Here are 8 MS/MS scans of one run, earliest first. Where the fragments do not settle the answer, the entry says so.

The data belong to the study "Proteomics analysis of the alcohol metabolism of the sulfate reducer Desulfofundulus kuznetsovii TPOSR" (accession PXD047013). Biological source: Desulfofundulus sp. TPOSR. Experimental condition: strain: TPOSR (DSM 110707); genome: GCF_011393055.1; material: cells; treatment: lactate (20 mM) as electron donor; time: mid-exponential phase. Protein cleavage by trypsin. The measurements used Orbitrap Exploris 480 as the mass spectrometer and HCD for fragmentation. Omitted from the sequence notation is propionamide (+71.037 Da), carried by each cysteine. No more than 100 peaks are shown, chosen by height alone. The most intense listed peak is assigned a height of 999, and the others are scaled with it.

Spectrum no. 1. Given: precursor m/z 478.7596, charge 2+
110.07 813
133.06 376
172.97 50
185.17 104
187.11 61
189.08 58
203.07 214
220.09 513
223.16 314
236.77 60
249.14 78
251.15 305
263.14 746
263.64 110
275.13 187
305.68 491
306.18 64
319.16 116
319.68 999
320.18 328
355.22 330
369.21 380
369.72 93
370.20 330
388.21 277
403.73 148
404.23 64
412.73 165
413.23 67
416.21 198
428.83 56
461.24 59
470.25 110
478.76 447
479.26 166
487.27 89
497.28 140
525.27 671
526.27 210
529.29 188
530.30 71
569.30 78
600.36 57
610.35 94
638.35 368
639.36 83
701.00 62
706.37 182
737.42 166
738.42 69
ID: HIHHLVSN [99%]
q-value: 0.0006 | Source protein: Fe-S oxidoreductase (SAMN02745219_02671, A0A1M6JQL7) | Position in protein: 396-403 | Neutral mass: 955.505 Da | Cleavage: one end was not made by the enzyme | Stretches of unproven order: H1-I2
Assignments:
m/z 319.68: b5^2
m/z 110.07: immonium H
m/z 263.14: b4^2
m/z 525.27: b4
m/z 220.09: y2
m/z 478.76: precursor^2
m/z 369.21: b6^2
m/z 133.06: y1
m/z 638.35: b5
m/z 370.20: b3-18
m/z 320.18: b5^2 isotope
m/z 223.16: a2
m/z 251.15: b2
m/z 388.21: b3
m/z 203.07: y2-17
m/z 526.27: b4 isotope
m/z 275.13: int(HH)
m/z 706.37: y6
m/z 479.26: precursor^2 isotope
m/z 737.42: b6
m/z 412.73: b7^2
m/z 403.73: b7-18^2
m/z 497.28: a4
m/z 319.16: y3
m/z 263.64: b4^2 isotope
m/z 470.25: precursor-17^2
m/z 369.72: b6^2 isotope
m/z 569.30: y5
m/z 738.42: b6 isotope
m/z 413.23: b7^2 isotope
m/z 404.23: b7-18^2 isotope
m/z 187.11: int(VS)

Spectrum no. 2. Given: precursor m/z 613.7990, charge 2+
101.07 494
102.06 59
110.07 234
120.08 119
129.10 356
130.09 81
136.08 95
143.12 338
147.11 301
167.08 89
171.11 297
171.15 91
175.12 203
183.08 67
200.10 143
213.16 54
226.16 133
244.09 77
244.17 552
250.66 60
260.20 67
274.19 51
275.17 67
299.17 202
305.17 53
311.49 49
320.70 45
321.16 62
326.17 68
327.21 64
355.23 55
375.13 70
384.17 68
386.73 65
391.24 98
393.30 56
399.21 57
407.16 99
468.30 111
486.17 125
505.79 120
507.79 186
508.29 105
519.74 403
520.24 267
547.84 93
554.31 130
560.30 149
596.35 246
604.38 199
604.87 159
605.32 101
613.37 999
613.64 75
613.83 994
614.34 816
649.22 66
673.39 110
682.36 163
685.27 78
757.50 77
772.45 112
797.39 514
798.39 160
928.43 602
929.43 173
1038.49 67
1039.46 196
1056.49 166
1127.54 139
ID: VAQMN(deam)QYFPK [95%]
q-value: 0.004 | Source protein: Quinone-modifying oxidoreductase subunit QmoA (SAMN02745219_03059, A0A1M6L541) | Position in protein: 42-51 | Neutral mass: 1225.583 Da | Stretches of unproven order: none
Assignments:
m/z 928.43: y7
m/z 244.17: y2
m/z 797.39: y6
m/z 101.07: immonium Q
m/z 129.10: y1-18
m/z 143.12: a2
m/z 147.11: y1
m/z 171.11: b2
m/z 299.17: b3
m/z 1039.46: y8-17
m/z 929.43: y7 isotope
m/z 1056.49: y8
m/z 682.36: y5
m/z 798.39: y6 isotope
m/z 200.10: int(AQ)
m/z 1127.54: y9
m/z 226.16: y2-18
m/z 554.31: y4
m/z 120.08: immonium F
m/z 407.16: int(N(deam)QY)
m/z 391.24: y3
m/z 136.08: immonium Y
m/z 130.09: y1-17
m/z 244.09: int(N(deam)Q)
m/z 375.13: int(QMN(deam))

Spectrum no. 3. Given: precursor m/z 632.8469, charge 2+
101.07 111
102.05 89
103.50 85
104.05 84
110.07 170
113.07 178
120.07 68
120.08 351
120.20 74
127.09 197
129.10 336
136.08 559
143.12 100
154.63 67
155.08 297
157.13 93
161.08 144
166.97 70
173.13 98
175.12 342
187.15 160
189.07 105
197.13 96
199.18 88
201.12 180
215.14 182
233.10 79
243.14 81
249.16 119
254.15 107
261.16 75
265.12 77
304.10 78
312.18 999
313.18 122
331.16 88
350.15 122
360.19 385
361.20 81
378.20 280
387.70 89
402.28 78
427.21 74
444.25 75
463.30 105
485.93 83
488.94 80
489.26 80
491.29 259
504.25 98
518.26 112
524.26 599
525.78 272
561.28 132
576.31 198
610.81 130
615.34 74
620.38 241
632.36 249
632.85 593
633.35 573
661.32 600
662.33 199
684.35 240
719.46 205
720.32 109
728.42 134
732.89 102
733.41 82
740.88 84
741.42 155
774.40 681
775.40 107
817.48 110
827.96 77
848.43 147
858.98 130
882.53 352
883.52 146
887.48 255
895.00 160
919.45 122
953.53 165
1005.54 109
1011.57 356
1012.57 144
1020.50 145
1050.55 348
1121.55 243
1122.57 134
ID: ITYILHPDHR [99%]
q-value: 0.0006 | Source protein: NAD(P)H-flavin reductase (SAMN02745219_00969, A0A1M6DM10) | Position in protein: 131-140 | Neutral mass: 1263.679 Da | Cleavage: one end was not made by the enzyme | Stretches of unproven order: none
Assignments:
m/z 312.18: y2
m/z 774.40: y6
m/z 661.32: y5
m/z 524.26: y4
m/z 136.08: immonium Y
m/z 360.19: b3-18
m/z 1050.55: y8
m/z 175.12: y1
m/z 378.20: b3
m/z 525.78: y8^2
m/z 491.29: b4
m/z 887.48: y7
m/z 662.33: y5 isotope
m/z 576.31: y9^2
m/z 215.14: b2
m/z 110.07: immonium H
m/z 953.53: b8
m/z 187.15: a2
m/z 741.42: b6
m/z 313.18: y2 isotope
m/z 350.15: int(HPD)
m/z 775.40: y6 isotope
m/z 197.13: b2-18
m/z 387.70: y6^2
m/z 331.16: y5^2
m/z 361.20: b3-18 isotope
m/z 265.12: int(TY)
m/z 444.25: y7^2
m/z 427.21: y3

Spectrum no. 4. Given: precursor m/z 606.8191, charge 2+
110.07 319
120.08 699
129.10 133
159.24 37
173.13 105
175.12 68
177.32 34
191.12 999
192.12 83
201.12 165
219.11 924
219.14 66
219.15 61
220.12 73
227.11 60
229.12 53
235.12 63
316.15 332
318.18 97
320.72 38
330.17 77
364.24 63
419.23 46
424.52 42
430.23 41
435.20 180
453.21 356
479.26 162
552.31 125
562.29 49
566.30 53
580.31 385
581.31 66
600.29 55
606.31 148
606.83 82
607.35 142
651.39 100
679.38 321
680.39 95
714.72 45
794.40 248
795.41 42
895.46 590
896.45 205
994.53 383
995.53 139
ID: AFVTDLIHPEA [99%]
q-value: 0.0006 | Source protein: Thiosulfate reductase / polysulfide reductase chain A (SAMN02745219_00144, A0A1M6AHT1) | Position in protein: 632-642 | Neutral mass: 1211.624 Da | Cleavage: one end was not made by the enzyme | Stretches of unproven order: A1-F2
Assignments:
m/z 191.12: a2
m/z 219.11: b2
m/z 120.08: immonium F
m/z 895.46: y8
m/z 994.53: b9
m/z 453.21: y4
m/z 316.15: y3
m/z 679.38: y6
m/z 110.07: immonium H
m/z 794.40: y7
m/z 896.45: y8 isotope
m/z 435.20: y4-18
m/z 201.12: int(VT)
m/z 479.26: int(DLIH)
m/z 995.53: b9 isotope
m/z 173.13: int(VT-28)
m/z 318.18: b3
m/z 192.12: a2 isotope
m/z 330.17: int(TDL)
m/z 220.12: b2 isotope
m/z 235.12: int(HP)
m/z 364.24: int(LIH)
m/z 227.11: int(PE)
m/z 566.30: y5
m/z 562.29: b10^2
m/z 419.23: b4
m/z 795.41: y7 isotope

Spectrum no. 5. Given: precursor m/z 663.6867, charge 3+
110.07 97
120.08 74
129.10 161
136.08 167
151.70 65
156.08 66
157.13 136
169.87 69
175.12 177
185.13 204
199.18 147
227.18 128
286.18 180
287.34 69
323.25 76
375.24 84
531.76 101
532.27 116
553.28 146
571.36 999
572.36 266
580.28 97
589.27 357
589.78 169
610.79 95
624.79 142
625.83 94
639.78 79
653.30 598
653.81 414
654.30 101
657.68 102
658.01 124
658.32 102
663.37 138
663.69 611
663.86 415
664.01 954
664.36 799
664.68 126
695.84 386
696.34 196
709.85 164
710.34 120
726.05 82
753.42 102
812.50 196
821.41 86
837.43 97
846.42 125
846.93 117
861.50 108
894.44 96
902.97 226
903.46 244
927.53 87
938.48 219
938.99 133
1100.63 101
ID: IALALQDGLEDAGIPVTVR with a calcium ion in place of two protons (+37.947 Da) (unlocalised) [40%]
Neutral mass: 1988.038 Da
Assignments:
m/z 571.36: y5
m/z 572.36: y5 isotope
m/z 903.46: y17^2 isotope
m/z 902.97: y17^2
m/z 938.48: y18^2
m/z 185.13: b2
m/z 812.50: y8
m/z 286.18: y5^2
m/z 175.12: y1
m/z 157.13: a2
m/z 938.99: y18^2 isotope
m/z 846.42: y16^2
m/z 658.01: precursor-18^3 isotope
m/z 846.93: y16^2 isotope
m/z 657.68: precursor-18^3
m/z 837.43: y16-18^2
m/z 927.53: y9
m/z 375.24: y3

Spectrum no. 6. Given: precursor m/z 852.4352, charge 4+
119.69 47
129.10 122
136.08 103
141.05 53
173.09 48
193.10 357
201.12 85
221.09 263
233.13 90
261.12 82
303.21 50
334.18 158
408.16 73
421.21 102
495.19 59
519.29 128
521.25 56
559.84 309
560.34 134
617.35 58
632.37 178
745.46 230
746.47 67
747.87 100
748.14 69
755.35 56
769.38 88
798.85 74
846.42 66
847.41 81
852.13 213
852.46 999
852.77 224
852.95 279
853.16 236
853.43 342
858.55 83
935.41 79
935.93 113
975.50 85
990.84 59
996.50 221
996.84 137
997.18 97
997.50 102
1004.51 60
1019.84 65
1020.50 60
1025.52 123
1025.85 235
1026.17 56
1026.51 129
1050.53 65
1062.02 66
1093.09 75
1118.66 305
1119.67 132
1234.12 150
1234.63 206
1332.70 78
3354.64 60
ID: GYISPYMITDTEKMEAILN(deam)DPYILITDRK at M+2 [85%] / GYISPYMITDTEKMEAILNDPYILITDRK at M+3 [5%]
Source protein: Chaperonin GroEL (groEL, A0A1M6E6S5) | Position in protein: 197-225 | Neutral mass: 3405.712 Da (M+2 peak) | Stretches of unproven order: G1-Y2, P5-T9, D10-N19, P21-Y22, T26-D27, R28-K29
Assignments (first sequence):
m/z 193.10: a2
m/z 559.84: y9^2
m/z 1118.66: y9
m/z 221.09: b2
m/z 745.46: y6
m/z 632.37: y5
m/z 334.18: b3
m/z 560.34: y9^2 isotope
m/z 1026.51: b9
m/z 519.29: y4
m/z 129.10: y1-18
m/z 136.08: immonium Y
m/z 421.21: b4
m/z 233.13: int(PY-28)
m/z 201.12: int(IS)
m/z 858.55: y7
m/z 261.12: int(PY)
m/z 746.47: y6 isotope
m/z 1020.50: b18-17^2
m/z 617.35: y10^2
m/z 303.21: y2

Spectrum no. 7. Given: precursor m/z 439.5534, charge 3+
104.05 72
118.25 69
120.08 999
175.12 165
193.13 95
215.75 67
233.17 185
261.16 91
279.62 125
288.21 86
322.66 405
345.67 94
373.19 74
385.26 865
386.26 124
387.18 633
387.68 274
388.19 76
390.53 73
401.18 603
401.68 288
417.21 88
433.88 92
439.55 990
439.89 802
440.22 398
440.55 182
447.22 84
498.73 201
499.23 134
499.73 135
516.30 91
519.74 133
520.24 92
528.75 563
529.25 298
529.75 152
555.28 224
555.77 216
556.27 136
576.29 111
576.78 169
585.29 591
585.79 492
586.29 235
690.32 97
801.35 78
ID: FLYPLEMPLR with a calcium ion in place of two protons (+37.947 Da); the site is not settled [90%]
Neutral mass: 1315.638 Da
Assignments:
m/z 120.08: immonium F
m/z 439.55: precursor^3
m/z 385.26: y3
m/z 439.89: precursor^3 isotope
m/z 585.29: y9^2
m/z 528.75: y8^2
m/z 585.79: y9^2 isotope
m/z 440.22: precursor^3 2nd isotope
m/z 529.25: y8^2 isotope
m/z 233.17: a2
m/z 440.55: precursor^3 3rd isotope
m/z 576.78: y9-17^2
m/z 175.12: y1
m/z 529.75: y8^2 2nd isotope
m/z 519.74: y8-18^2
m/z 386.26: y3 isotope
m/z 576.29: y9-18^2
m/z 193.13: y3^2
m/z 433.88: precursor-17^3
m/z 520.24: y8-18^2 isotope
m/z 516.30: y4
m/z 261.16: b2
m/z 288.21: y2
m/z 447.22: y7^2
m/z 801.35: b6
m/z 390.53: y9^3
m/z 104.05: immonium M

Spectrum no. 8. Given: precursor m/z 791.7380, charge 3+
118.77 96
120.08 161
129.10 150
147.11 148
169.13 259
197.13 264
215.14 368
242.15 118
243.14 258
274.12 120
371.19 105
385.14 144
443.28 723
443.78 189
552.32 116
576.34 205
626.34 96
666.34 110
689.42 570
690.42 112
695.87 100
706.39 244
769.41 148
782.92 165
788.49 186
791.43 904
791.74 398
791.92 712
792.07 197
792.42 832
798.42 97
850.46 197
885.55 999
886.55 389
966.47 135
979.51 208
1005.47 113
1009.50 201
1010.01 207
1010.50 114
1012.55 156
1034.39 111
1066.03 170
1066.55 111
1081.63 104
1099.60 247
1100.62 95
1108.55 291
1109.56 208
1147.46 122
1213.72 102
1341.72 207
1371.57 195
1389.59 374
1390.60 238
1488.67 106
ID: ELLSTYEFPGDDVPVITGSALK plus a sodium ion in place of a proton (+21.982 Da), site not determined [40%]
Neutral mass: 2372.192 Da
Assignments:
m/z 885.55: y9
m/z 443.28: y9^2
m/z 689.42: y7
m/z 791.74: precursor^3
m/z 886.55: y9 isotope
m/z 1389.59: b12
m/z 215.14: a2
m/z 197.13: int(VP)
m/z 169.13: int(VP-28)
m/z 243.14: b2
m/z 1390.60: b12 isotope
m/z 576.34: y6
m/z 1009.50: y19^2
m/z 792.07: precursor^3 isotope
m/z 1371.57: b12-18
m/z 443.78: y9^2 isotope
m/z 788.49: y8
m/z 1066.03: y20^2
m/z 120.08: immonium F
m/z 129.10: y1-18
m/z 769.41: y15^2
m/z 147.11: y1
m/z 690.42: y7 isotope
m/z 1488.67: b13
m/z 1081.63: y11-18
m/z 695.87: y14^2